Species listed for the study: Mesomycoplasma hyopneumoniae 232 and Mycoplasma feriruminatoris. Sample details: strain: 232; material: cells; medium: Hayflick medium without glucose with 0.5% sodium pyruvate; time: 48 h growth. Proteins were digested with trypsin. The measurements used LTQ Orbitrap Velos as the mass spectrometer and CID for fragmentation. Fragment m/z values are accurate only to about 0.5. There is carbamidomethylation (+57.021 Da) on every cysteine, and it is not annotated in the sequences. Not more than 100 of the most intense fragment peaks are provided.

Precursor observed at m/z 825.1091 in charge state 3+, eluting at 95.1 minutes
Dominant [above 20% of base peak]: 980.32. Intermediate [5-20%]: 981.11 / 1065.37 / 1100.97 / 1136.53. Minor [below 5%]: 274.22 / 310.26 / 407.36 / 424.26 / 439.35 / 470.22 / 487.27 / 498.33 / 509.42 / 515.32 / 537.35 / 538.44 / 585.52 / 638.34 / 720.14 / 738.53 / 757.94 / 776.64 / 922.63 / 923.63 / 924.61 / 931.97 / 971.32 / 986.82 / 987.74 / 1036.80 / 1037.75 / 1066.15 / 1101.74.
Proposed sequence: AMAAGIPGIRVDGNDLLASYEVIK
Probability correct: 90%
Mods: none; Chemical formula: C109H181N29O34S; Precursor mass error: +0.3 ppm; Share of listed intensity explained: 76%; Bond coverage: 7 of 23; Species: Mesomycoplasma hyopneumoniae
Labelled peaks: 487.27: a6; 515.32: b6; 738.53: y6; 776.64: b16++; 922.63: y8; 923.63: y8 13C; 971.32: y18-H2O++; 980.32: y18++; 1036.80: y19++; 1065.37: y20++; 1100.97: y21++; 1136.53: y22++